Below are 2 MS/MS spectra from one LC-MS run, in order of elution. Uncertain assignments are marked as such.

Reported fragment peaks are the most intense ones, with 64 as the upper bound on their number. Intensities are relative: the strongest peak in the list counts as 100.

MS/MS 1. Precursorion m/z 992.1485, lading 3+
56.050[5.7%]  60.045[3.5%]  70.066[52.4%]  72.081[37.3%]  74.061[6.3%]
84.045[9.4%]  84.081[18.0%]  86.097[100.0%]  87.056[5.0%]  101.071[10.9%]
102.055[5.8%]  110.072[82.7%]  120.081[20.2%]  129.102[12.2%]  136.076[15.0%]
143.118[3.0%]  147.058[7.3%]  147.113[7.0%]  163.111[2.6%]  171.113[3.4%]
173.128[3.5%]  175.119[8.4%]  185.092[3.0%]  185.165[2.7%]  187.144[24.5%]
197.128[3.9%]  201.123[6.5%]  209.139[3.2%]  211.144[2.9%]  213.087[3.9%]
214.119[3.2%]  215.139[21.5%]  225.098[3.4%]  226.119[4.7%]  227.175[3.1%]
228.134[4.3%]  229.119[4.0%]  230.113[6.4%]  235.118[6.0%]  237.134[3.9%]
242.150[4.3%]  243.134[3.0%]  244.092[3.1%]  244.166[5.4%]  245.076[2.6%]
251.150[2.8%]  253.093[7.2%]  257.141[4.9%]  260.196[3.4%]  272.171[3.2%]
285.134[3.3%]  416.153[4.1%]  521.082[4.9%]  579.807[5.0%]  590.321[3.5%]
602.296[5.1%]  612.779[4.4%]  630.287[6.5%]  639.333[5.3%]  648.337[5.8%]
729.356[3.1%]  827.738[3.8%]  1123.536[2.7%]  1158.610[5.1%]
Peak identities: 175.12 y1, 590.32 y6, 1158.61 y11, 579.81 y11 2+, 648.34 y12 2+, 215.14 b2, 630.29 b5, 729.36 b6, 639.33 y12-H2O 2+, 197.13 b2-H2O, 74.06 a1, 187.14 a2, 602.30 a5, 173.13 internal VT-CO, 201.12 internal VT, 209.14 internal HV-CO, 225.10 internal DH-CO, 227.18 internal IL, 229.12 internal EV, 235.12 internal HP, 237.13 internal HV, 242.15 internal QI, 245.08 internal DE, 253.09 internal DH, 257.14 internal FH-CO, 285.13 internal FH, 416.15 internal YDH, 60.05 imm. S, 70.07 imm. P, 72.08 imm. V, 84.05 imm. E-H2O, 86.10 imm. L/I, 101.07 imm. Q, 102.06 imm. E, 110.07 imm. H, 120.08 imm. F, 136.08 imm. Y
Shortlist:
  TLYDHVDEVTC[Propionamide]LAFHPTEQILASGSR via the M+1 peak 60%

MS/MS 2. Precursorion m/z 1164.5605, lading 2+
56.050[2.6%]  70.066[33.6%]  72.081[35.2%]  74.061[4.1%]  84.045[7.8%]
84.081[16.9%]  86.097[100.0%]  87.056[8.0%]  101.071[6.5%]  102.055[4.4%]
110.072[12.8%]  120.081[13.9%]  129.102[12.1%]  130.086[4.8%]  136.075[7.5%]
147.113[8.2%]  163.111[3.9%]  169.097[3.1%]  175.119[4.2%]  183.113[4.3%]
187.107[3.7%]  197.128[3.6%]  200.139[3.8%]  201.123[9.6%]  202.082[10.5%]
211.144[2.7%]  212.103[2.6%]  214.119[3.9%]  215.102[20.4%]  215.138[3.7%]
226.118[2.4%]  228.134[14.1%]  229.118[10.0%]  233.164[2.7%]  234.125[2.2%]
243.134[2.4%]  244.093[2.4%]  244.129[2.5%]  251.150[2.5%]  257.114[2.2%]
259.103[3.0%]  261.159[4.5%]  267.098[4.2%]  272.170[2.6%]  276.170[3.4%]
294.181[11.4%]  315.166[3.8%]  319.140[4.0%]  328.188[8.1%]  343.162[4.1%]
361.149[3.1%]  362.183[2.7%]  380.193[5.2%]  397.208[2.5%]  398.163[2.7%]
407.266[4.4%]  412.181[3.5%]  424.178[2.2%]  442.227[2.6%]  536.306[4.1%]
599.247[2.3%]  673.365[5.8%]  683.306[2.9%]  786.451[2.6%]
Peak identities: 147.11 y1, 294.18 y2, 407.27 y3, 536.31 y4, 673.37 y5, 786.45 y6, 215.10 b2, 328.19 b3, 442.23 b4, 129.10 y1-H2O, 130.09 y1-NH3, 276.17 y2-H2O, 683.31 b7-NH3, 187.11 a2, 200.14 internal LN-CO, 201.12 internal DL-CO, 202.08 internal NS, 215.14 internal EL-CO, 228.13 internal LN, 229.12 internal DL, 233.16 internal FI-CO, 243.13 internal EL, 251.15 internal LH, 259.10 internal SNG, 261.16 internal FI, 315.17 internal LNS, 319.14 internal NGF, 343.16 internal DLN, 362.18 internal ELH-H2O, 380.19 internal ELH, 72.08 imm. V, 84.05 imm. E-H2O, 84.08 imm. K-NH3, 86.10 imm. L/I, 87.06 imm. N, 102.06 imm. E, 110.07 imm. H, 120.08 imm. F, 136.08 imm. Y
Shortlist:
  VDLNSNGFIC[Propionamide]DYELHELFK via the M+1 peak 90%
  VDLNSN[Deamidated]GFIC[Propionamide]DYELHELFK 5%
Deamidation and a 13C precursor both add about 1 Da.
Molecular formula: C105H155N25O33S
Matched intensity: 78%
From protein: Plastin-3 (PLS3, P13797)
Residues the ladder does not order: V1-D2, S5-E13

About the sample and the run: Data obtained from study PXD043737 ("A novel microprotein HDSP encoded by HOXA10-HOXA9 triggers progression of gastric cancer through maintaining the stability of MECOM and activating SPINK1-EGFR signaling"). Biological source: Homo sapiens. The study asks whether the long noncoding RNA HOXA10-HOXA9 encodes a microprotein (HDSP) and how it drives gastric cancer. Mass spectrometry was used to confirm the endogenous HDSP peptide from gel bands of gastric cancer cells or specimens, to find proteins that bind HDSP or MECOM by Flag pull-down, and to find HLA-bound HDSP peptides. Proteins were separated by SDS-PAGE, and the band at the HDSP molecular weight or the anti-Flag immunoprecipitates were digested in-gel with trypsin. Analysis was nano-LC-MS/MS on a Q Exactive with a Mascot search against UniProt human. Digestion of the proteins employed trypsin. The fragmentation method was HCD, and the measurements were made on Q Exactive HF.